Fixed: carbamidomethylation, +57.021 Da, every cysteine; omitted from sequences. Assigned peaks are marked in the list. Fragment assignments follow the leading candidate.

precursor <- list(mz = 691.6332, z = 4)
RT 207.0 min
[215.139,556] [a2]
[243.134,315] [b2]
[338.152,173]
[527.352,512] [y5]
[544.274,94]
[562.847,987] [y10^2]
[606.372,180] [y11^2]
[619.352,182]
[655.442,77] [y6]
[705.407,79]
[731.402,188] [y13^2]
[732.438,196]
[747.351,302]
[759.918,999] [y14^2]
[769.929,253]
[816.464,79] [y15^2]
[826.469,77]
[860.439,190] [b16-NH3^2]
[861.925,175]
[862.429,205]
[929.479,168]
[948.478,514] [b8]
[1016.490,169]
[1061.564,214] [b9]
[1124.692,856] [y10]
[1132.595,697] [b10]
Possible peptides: {"LETADRYVLALGSYSPQMLKPLGIK": 0.90}
Modified residues: none; Elemental formula: C126H207N31O36S; Calculated mass: 2762.5041 Da; Mass error: -0.1 ppm; Matched intensity: 75%; Backbone bonds with an ion: 10 of 24

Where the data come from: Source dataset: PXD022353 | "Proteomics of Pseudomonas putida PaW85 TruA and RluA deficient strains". Source organism: Pseudomonas putida KT2440. Recorded for this sample: strain: PaW85 (KT2440 isogenic); material: whole cells; genotype: wild type; medium: M9 glucose + casamino acids; time: mid-log phase. The protease here was trypsin. Instrument for these spectra: LTQ Orbitrap XL.